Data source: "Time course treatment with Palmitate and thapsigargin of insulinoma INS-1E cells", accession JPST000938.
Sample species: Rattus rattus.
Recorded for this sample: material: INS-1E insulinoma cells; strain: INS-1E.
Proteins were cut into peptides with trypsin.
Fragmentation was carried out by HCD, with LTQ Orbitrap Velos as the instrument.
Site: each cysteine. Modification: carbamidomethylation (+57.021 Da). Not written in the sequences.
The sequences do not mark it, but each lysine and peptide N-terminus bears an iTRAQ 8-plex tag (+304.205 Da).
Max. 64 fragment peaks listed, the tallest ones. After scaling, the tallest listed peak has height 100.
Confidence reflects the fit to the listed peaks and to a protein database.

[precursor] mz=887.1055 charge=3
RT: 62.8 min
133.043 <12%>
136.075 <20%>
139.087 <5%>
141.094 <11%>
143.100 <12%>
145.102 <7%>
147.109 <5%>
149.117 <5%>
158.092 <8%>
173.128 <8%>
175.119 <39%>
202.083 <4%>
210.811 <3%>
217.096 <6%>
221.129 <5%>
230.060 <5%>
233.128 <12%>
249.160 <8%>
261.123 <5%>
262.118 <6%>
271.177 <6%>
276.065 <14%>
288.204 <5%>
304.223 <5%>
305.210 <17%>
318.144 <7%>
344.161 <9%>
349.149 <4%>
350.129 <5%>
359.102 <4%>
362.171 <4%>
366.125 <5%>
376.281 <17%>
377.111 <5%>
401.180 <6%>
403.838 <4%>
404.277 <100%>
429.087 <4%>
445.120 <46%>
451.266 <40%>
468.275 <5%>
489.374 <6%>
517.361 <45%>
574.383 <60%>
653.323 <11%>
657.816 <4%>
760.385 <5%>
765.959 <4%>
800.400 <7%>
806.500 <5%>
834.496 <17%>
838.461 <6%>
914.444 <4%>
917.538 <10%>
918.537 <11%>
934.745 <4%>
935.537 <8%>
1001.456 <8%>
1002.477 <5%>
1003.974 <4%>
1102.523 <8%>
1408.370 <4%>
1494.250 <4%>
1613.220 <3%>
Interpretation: VLGPYTFSICDTSNFSDYIR 99%
Theoretical neutral mass: 2658.2943 Da
Precursor error: +0.2 ppm
Share of listed intensity explained: 74%
Protein match: Ubiquitin-like modifier-activating enzyme 1 (Uba1, Q5U300)
Precursor neutral mass: 2658.295 Da
Residues the ladder does not order: P4-Y5, F7-D11, S16-D17
Assignments:
ion	m/z
immonium C(cam)	133.043
immonium Y	136.075
y(1)-NH3	158.092
y(1)	175.119
internal SN	202.083
internal PY-CO	233.128
internal PY	261.123
internal NF	262.118
y(2)-NH3	271.177
internal CD	276.065
y(2)	288.204
whole tag	305.210
internal GPY	318.144
internal PYT-H2O	344.161
internal SNF	349.149
internal FSD	350.129
internal CDT-H2O	359.102
internal PYT	362.171
internal SDY	366.125
a(1)	376.281
internal CDT	377.111
b(1)	404.277
y(3)	451.266
a(2)	489.374
b(2)	517.361
b(3)	574.383
y(5)	653.323
y(6)	800.400
a(5)	806.500
b(5)	834.496
y(7)	914.444
b(6)-H2O	917.538
b(6)-H2O isotope	918.537
b(6)	935.537
y(8)	1001.456
y(9)	1102.523